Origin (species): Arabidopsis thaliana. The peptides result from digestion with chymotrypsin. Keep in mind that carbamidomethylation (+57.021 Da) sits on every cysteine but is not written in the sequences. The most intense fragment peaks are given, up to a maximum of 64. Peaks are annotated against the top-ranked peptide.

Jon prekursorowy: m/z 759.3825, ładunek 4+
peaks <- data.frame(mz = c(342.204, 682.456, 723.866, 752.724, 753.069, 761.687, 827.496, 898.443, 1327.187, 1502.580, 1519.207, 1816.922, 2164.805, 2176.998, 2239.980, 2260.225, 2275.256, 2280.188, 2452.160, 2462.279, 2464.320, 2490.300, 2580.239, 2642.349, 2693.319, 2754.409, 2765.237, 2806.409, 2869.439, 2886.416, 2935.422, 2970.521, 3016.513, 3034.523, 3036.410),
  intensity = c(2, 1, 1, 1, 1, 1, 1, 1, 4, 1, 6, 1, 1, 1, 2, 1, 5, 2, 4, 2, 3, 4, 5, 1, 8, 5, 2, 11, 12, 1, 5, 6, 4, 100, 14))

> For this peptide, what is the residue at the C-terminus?
Residue: phenylalanine (F).

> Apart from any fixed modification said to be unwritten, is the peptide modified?
Yes, this peptide has oxidation on M18.

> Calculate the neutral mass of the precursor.
Using (m/z − 1.00728) × 4, the mass is 3033.501 Da.

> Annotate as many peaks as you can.
| m/z | ion |
|---|---|
| 2239.980 | y18 |
| 2452.160 | y20 |
| 2580.239 | y21 |
| 2693.319 | y22 |
| 898.443 | y22+++ |
| 2806.409 | y23 |
| 2935.422 | y24 |
| 342.204 | b3 |
| 682.456 | b6 |
| 2490.300 | b21 |
| 1327.187 | b22++ |
| 2754.409 | b23 |
| 2869.439 | b24 |
| 3034.523 | prec |

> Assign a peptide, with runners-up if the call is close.
VEIIKVLGTPTREEIRCM(+15.99)NPHYTDF
Match confidence: firm

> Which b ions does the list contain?
b3, b6, b21, b22, b23 and b24.

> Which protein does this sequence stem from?
Shaggy-related protein kinase eta (ASK7, Q39011), residues 251 to 275; it is shared, with other genes numbering 2.

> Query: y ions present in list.
y18, y20, y21, y22, y23 and y24.